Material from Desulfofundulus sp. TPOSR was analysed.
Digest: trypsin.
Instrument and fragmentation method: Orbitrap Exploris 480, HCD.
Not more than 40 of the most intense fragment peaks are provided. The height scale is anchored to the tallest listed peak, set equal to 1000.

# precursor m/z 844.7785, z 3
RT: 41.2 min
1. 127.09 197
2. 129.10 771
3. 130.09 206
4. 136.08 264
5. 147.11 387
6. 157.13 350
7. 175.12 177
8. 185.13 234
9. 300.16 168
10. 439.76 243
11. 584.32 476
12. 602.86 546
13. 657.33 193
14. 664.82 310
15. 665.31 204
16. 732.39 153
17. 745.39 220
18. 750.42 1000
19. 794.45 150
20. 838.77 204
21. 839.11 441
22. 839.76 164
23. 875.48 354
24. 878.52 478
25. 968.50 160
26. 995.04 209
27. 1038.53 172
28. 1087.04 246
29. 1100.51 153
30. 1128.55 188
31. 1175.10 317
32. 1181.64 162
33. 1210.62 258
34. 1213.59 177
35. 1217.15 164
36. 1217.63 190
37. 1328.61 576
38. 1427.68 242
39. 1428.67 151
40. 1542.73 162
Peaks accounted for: 147.11 [y1 +K] | 750.42 [y7] | 878.52 [y8 +K] | 439.76 [y8++] | 602.86 [y11++ +VNL] | 995.04 [y17++] | 185.13 [b2 +LA] | 300.16 [b3 +D] | 1100.51 [b9] | 1213.59 [b10 +L] | 1328.61 [b11 +D] | 664.82 [b11++] | 1427.68 [b12 +V] | 129.10 [y1-H2O] | 130.09 [y1-NH3] | 1128.55 [b20-NH3++] | 157.13 [a2] | 838.77 [parent-H2O+++] | 839.11 [parent-NH3+++]
Assignment: LADEDWDRVLDVNLKGAFNTIK, probability 90%
Calculated monoisotopic mass: 2531.3020 Da
Mass error: +4.6 ppm
Bonds covered: 10 of 21
Protein match: 3-oxoacyl-[acyl-carrier-protein] reductase (SAMN02745219_01234, A0A1M6EL22)
Order not fixed by the main ion series: L1-A2, E4-D5, W6-V9, N13-L14, G16-I21